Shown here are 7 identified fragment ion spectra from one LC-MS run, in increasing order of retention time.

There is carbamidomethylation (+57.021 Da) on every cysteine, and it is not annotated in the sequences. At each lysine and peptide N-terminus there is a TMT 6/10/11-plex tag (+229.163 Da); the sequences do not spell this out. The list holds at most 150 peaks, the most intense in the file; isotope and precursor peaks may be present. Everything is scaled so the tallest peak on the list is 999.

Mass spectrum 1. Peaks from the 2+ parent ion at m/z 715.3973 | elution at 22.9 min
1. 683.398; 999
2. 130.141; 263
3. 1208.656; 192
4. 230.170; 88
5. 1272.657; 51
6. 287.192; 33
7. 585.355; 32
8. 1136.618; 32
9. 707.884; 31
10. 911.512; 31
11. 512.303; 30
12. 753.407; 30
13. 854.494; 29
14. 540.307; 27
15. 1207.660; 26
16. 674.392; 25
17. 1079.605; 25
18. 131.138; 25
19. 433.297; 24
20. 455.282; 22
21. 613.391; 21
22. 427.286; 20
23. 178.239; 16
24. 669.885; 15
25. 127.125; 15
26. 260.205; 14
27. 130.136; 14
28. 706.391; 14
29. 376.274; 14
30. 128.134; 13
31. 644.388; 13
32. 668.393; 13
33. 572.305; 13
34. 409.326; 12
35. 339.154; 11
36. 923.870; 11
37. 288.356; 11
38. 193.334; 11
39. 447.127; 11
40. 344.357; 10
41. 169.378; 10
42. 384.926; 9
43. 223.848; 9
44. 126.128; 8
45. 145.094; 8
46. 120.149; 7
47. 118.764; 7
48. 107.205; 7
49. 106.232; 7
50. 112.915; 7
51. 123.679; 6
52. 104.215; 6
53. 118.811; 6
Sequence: GPAGPSGPM[Oxidation]GK
Posterior probability: 90%
Mods: oxidation on M9; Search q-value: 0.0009; Neutral mass: 1428.780 Da
Fragment matches: tag reporter 126.128; tag reporter 127.125; tag reporter 128.134; tag reporter 130.136; tag reporter 130.141; tag reporter 131.138; tag ion 230.170; b1 287.192; y1 376.274; a3 427.286; y2 433.297; b3 455.282; b4 512.303; y10-CH4SO²⁺ 540.307; y10²⁺ 572.305; y4-CH4SO 613.391; parent-CH4SO²⁺ 683.398; parent-H2O²⁺ 706.391; b7 753.407; y7-CH4SO 854.494; y8-CH4SO 911.512; y10-CH4SO 1079.605

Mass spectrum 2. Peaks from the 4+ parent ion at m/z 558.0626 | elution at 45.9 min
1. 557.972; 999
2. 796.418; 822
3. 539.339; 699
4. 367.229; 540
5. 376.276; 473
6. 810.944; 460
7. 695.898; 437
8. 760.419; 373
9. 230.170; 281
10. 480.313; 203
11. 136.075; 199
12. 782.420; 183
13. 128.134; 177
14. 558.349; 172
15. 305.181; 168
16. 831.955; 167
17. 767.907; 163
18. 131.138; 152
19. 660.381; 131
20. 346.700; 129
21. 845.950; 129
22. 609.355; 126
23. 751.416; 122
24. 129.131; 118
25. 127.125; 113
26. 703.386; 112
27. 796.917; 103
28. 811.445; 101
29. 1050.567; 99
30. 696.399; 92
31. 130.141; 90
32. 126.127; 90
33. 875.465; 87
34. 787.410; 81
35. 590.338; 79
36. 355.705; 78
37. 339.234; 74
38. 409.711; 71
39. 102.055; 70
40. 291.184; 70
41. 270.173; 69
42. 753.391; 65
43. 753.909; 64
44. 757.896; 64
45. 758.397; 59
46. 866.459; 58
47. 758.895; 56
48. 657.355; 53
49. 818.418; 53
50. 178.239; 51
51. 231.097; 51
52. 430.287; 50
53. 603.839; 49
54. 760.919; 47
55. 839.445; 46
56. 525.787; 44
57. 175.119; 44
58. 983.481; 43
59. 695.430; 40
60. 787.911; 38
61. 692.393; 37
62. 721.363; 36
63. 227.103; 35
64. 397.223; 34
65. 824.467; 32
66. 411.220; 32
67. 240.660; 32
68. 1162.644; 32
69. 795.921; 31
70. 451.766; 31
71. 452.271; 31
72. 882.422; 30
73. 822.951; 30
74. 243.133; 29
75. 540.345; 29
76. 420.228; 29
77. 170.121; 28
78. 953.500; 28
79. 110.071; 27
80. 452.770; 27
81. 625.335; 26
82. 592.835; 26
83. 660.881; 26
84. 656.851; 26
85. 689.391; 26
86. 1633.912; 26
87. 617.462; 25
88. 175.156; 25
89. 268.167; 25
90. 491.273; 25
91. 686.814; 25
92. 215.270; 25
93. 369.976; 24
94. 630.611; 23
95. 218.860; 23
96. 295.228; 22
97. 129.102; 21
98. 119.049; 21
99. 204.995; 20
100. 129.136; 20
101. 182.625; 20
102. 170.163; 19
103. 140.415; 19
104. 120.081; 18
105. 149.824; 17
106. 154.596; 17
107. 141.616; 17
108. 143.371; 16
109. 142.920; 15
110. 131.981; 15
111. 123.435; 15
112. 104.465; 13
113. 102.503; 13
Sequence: HLETEALRPEEGVYK
Posterior probability: 99%
Mods: only the fixed ones; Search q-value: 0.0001; Neutral mass: 2228.221 Da
Fragment matches: Imm-E 102.055; Imm-H 110.071; tag reporter 126.127; tag reporter 127.125; tag reporter 128.134; tag reporter 129.131; tag reporter 129.136; tag reporter 130.141; tag reporter 131.138; Imm-Y 136.075; int PE 227.103; tag ion 230.170; int ET 231.097; b2²⁺ 240.660; int LE 243.133; y2²⁺ 270.173; b3²⁺ 305.181; a1 339.234; b4-H2O²⁺ 346.700; b4²⁺ 355.705; b1 367.229; y1 376.276; b5-H2O²⁺ 411.220; b5²⁺ 420.228; b2 480.313; y7²⁺ 525.787; y2 539.339; y2 isotope 540.345; b8²⁺ 590.338; y8²⁺ 603.839; b3 609.355; y9²⁺ 660.381; y9²⁺ isotope 660.881; b4-H2O 692.393; y4 695.430; y10²⁺ 695.898; y10²⁺ isotope 696.399; b10²⁺ 703.386; y11-H2O²⁺ 751.416; y11²⁺ 760.419; y11²⁺ isotope 760.919; b11²⁺ 767.907; b12-H2O²⁺ 787.410; b12-H2O²⁺ isotope 787.911; b12²⁺ 796.418; b12²⁺ isotope 796.917; y12²⁺ 810.944; y12²⁺ isotope 811.445; y5 824.467; b5 839.445; b13²⁺ 845.950; y13-H2O²⁺ 866.459; y13²⁺ 875.465; y7 1050.567; b8-NH3 1162.644

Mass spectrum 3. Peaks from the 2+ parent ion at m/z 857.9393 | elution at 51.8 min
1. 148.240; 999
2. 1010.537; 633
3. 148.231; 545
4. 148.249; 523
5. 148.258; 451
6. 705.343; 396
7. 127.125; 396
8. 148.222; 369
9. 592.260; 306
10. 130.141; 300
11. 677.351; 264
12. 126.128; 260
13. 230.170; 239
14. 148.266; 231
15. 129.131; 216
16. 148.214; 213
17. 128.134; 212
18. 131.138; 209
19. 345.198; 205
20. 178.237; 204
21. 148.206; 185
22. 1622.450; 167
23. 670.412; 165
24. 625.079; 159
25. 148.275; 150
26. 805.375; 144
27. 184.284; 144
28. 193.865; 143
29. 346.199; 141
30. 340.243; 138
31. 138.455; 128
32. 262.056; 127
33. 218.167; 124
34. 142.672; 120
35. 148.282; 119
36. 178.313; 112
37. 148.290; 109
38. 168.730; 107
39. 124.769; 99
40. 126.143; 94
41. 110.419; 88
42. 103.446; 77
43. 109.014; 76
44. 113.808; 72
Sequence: DCSLPYASESK
Posterior probability: 90%
Mods: only the fixed ones; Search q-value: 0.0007; Neutral mass: 1713.864 Da
Fragment matches: tag reporter 126.128; tag reporter 127.125; tag reporter 128.134; tag reporter 129.131; tag reporter 130.141; tag reporter 131.138; tag ion 230.170; b1 345.198; b3 592.260; a4 677.351; b4 705.343; y7 1010.537

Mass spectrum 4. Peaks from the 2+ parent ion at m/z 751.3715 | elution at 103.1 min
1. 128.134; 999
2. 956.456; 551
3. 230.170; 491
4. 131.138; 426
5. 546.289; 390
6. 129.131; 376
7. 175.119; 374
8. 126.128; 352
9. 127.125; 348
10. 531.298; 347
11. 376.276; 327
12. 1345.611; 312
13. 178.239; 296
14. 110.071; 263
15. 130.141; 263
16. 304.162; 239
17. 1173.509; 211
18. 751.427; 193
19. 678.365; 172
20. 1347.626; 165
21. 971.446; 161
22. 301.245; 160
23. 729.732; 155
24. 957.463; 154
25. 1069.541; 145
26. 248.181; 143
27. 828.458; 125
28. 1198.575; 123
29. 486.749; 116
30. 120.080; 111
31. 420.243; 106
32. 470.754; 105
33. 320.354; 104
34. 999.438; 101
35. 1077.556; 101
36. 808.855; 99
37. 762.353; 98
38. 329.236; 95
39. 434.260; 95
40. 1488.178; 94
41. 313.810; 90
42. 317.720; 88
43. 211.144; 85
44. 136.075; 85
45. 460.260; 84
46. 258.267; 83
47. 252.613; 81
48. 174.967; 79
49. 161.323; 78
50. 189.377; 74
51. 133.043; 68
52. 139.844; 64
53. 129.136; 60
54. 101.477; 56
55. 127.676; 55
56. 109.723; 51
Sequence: VSDFYDIEER
Posterior probability: 99%
Mods: only the fixed ones; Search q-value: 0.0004; Neutral mass: 1500.728 Da
Fragment matches: Imm-F 120.080; tag reporter 126.128; tag reporter 127.125; tag reporter 128.134; tag reporter 129.131; tag reporter 129.136; tag reporter 130.141; tag reporter 131.138; Imm-Y 136.075; y1 175.119; tag ion 230.170; a1 301.245; y2 304.162; b1 329.236; b3 531.298; y4 546.289; b4 678.365; b6 956.456; b6 isotope 957.463; y7 971.446; b7 1069.541; y9 1173.509; b8 1198.575

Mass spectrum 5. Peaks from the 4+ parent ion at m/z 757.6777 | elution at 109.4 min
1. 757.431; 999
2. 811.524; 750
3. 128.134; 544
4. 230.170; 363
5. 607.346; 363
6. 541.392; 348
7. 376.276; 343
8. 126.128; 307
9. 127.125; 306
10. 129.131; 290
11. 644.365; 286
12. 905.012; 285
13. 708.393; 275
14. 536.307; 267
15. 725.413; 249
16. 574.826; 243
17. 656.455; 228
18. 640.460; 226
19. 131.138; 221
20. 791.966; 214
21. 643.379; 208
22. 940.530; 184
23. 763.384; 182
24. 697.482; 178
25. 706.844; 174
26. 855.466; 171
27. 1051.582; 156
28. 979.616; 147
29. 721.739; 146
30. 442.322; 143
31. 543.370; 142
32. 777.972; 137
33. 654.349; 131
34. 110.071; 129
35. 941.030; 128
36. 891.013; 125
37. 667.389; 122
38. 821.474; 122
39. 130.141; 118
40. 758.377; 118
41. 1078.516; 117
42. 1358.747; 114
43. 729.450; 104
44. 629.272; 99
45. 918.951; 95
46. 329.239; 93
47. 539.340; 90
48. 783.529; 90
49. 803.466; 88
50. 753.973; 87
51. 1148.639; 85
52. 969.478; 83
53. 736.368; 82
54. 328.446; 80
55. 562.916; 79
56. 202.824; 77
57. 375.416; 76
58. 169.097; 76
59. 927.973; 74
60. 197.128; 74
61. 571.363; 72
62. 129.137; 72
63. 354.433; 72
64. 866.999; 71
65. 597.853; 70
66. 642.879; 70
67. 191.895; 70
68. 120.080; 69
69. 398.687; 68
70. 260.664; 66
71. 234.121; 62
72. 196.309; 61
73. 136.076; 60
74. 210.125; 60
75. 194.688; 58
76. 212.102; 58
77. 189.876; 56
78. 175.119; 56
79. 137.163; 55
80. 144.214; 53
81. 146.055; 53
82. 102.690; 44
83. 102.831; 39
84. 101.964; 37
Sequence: EQSGLSPKPSLPEAPPVTSPPLAGGR
Posterior probability: 90%
Mods: only the fixed ones; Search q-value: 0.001; Neutral mass: 3026.682 Da
Fragment matches: tag reporter 126.128; tag reporter 127.125; tag reporter 128.134; tag reporter 129.131; tag reporter 129.137; tag reporter 130.141; tag reporter 131.138; y1 175.119; tag ion 230.170; y12²⁺ 574.826; b8²⁺ 643.379; y7 667.389; b11²⁺ 791.966; y9 855.466; b13²⁺ 905.012; b14²⁺ 940.530; b14²⁺ isotope 941.030; y11 1051.582; y12 1148.639

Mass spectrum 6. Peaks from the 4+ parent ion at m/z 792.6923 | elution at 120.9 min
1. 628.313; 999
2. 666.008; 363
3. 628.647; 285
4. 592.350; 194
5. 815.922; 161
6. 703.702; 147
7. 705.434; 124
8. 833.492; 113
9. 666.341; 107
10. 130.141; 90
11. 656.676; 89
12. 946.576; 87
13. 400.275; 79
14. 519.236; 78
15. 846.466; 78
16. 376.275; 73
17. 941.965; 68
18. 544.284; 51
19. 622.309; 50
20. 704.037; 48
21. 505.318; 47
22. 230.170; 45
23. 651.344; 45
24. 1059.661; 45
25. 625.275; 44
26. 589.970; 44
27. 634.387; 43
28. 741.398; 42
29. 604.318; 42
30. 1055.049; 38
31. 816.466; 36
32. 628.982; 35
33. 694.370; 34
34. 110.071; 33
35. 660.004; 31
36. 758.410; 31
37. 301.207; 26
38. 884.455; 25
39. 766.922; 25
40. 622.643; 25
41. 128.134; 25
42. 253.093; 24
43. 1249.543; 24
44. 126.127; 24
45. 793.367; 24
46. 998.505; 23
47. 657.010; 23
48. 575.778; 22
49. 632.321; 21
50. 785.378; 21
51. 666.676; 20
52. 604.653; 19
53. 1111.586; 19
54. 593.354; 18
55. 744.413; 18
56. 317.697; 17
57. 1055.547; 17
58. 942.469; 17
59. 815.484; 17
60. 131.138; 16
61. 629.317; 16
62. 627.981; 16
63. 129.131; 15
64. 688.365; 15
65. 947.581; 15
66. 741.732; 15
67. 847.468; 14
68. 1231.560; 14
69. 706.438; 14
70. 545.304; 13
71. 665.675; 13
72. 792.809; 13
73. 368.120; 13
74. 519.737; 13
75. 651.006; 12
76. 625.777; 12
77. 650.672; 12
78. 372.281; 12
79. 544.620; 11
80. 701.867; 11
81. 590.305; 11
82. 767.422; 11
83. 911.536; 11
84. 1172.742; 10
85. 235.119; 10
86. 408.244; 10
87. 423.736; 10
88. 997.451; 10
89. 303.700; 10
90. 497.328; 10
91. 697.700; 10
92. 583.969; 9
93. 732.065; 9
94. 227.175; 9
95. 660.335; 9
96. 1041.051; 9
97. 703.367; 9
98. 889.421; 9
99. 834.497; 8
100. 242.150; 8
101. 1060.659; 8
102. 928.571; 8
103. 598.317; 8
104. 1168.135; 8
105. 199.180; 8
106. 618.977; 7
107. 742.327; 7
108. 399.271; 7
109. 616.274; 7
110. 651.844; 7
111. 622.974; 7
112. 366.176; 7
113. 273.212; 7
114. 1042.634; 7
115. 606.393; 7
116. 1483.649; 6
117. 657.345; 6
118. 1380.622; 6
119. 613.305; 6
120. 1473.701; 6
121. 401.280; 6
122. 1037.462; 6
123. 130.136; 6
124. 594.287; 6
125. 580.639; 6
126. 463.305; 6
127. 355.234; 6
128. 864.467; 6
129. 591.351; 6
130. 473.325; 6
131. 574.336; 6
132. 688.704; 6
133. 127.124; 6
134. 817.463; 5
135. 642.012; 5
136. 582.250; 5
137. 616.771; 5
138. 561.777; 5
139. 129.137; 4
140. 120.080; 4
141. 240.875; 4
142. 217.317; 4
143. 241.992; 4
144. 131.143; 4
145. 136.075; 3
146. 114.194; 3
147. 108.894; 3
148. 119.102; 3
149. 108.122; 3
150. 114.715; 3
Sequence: AVPHPDSRPDTIDHDLLLLQLSEK
Posterior probability: 99%
Mods: only the fixed ones; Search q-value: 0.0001; Neutral mass: 3166.740 Da
Fragment matches: Imm-H 110.071; tag reporter 126.127; tag reporter 127.124; tag reporter 128.134; tag reporter 129.131; tag reporter 129.137; tag reporter 130.136; tag reporter 130.141; tag reporter 131.138; tag reporter 131.143; int LL-CO 199.180; int LL 227.175; tag ion 230.170; int PH 235.119; int LQ 242.150; int DH 253.093; a1 273.212; b1 301.207; b4²⁺ 317.697; int LLQ 355.234; int IDH 366.176; int DHD 368.120; a2 372.281; y1 376.275; b2 400.275; b2 isotope 401.280; y5-H2O²⁺ 408.244; b6²⁺ 423.736; b3 497.328; y2 505.318; b13³⁺ 544.284; b13³⁺ isotope 544.620; b8²⁺ 545.304; y3-H2O 574.336; b14³⁺ 589.970; b14³⁺ isotope 590.305; y3 592.350; y3 isotope 593.354; a4 606.393; b15³⁺ 628.313; b15³⁺ isotope 628.647; b15³⁺ 2nd isotope 628.982; b15³⁺ 3rd isotope 629.317; b4 634.387; b10²⁺ 651.344; b10²⁺ isotope 651.844; b16³⁺ 666.008; b16³⁺ isotope 666.341; b16³⁺ 2nd isotope 666.676; b11²⁺ 701.867; b17³⁺ 703.702; b17³⁺ isotope 704.037; y4 705.434; y4 isotope 706.438; b18³⁺ 741.398; b18³⁺ isotope 741.732; b12²⁺ 758.410; y5-H2O 815.484; b13²⁺ 815.922; y5-NH3 816.466; y5-NH3 isotope 817.463; y5 833.492; y5 isotope 834.497; b6 846.466; b6 isotope 847.468; b14²⁺ 884.455; y6-H2O 928.571; b15²⁺ 941.965; b15²⁺ isotope 942.469; y6 946.576; y6 isotope 947.581; b16²⁺ 998.505; y7-NH3 1042.634; b17²⁺ 1055.049; b17²⁺ isotope 1055.547; y7 1059.661; y7 isotope 1060.659; b18²⁺ 1111.586; b19²⁺ 1168.135; y8 1172.742

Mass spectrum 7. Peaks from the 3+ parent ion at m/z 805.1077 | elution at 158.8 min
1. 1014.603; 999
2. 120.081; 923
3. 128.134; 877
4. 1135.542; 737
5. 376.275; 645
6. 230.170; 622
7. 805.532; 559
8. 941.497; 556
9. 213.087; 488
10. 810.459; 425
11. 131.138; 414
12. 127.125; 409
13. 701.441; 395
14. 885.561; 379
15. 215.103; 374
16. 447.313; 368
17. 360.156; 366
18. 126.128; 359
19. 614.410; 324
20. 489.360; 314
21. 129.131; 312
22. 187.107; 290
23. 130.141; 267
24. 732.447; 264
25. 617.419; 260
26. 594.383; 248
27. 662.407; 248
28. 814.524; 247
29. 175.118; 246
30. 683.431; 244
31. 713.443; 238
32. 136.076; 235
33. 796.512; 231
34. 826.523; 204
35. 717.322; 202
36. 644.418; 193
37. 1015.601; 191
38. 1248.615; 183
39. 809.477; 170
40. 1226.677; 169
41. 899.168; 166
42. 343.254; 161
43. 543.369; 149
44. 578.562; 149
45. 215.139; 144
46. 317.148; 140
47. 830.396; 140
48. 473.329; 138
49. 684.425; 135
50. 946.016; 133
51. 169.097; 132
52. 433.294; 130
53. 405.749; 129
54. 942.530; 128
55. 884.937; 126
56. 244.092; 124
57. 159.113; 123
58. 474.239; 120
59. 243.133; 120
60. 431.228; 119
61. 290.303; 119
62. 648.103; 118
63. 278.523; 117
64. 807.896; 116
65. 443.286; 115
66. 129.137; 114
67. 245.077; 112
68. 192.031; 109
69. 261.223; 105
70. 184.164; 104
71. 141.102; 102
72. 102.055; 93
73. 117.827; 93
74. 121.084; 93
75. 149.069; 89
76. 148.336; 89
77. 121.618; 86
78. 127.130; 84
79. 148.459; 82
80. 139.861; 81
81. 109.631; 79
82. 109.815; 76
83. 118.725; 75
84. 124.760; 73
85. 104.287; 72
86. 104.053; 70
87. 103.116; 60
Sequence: SLLASLAEPDFVMTDFAK
Posterior probability: 99%
Mods: only the fixed ones; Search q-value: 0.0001; Neutral mass: 2412.301 Da
Fragment matches: Imm-E 102.055; Imm-M 104.053; Imm-F 120.081; Imm-F isotope 121.084; tag reporter 126.128; tag reporter 127.125; tag reporter 127.130; tag reporter 128.134; tag reporter 129.131; tag reporter 129.137; tag reporter 130.141; tag reporter 131.138; tag ion 230.170; int PDF 360.156; y1 376.275; y2 447.313; b3 543.369; y3 594.383; b4 614.410; b5-H2O 683.431; b5 701.441; b6-H2O 796.512; y5 810.459; b6 814.524; b7 885.561; y6 941.497; b8 1014.603; b8 isotope 1015.601; b10 1226.677

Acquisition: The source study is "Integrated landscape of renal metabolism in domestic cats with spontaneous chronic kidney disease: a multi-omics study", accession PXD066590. Species sampled: Felis catus. Tissue bead-beaten in RIPA, spiked with beta-lactoglobulin, reduced, alkylated, acetone precipitated, trypsin/Lys-C digested, TMT 6-plex labelled, pooled, RP and SCX cleaned; nanoLC-MS/MS on Orbitrap Fusion Lumos, three injections per TMT set. Sample details: material: kidney medulla. Proteolysis: trypsin. These spectra were measured on Orbitrap Fusion Lumos.